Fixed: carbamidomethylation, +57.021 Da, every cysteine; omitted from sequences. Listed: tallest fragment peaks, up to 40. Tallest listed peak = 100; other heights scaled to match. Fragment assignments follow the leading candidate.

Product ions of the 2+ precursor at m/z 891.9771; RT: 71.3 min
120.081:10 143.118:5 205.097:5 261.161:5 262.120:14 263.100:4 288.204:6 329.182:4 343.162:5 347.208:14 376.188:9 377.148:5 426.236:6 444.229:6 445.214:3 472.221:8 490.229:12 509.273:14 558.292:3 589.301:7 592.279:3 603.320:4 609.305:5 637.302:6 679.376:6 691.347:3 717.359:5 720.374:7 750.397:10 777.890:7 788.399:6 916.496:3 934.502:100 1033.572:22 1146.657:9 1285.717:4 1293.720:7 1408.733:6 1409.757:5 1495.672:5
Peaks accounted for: {"120.081": "imm. F", "205.097": "b2", "261.161": "internal FL", "262.120": "b3", "329.182": "y3-NH3", "343.162": "internal GGID", "376.188": "internal IDF", "426.236": "internal PSAGI", "472.221": "b5-H2O", "490.229": "b5", "509.273": "y4", "589.301": "internal PSAGIY", "609.305": "a6", "637.302": "b6", "679.376": "y6", "750.397": "b7", "916.496": "y9-H2O", "934.502": "y9", "1033.572": "y10", "1146.657": "y11", "1293.720": "y12", "1408.733": "y13"}
Sequence: FGGIDFLVPSAGIYQAK, confident, 99%
Modifications: none; Formula: C85H127N19O23; Calculated mass: 1781.9352 Da; Matched intensity: 74%; Backbone bonds with an ion: 9 of 16; Measured neutral mass: 1781.940 Da

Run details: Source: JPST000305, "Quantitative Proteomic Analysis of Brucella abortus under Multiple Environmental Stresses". This sample is of Brucella abortus origin. Experimental condition: strain: 104-M; material: cells. Proteins were digested with trypsin. The instrument used was Q Exactive.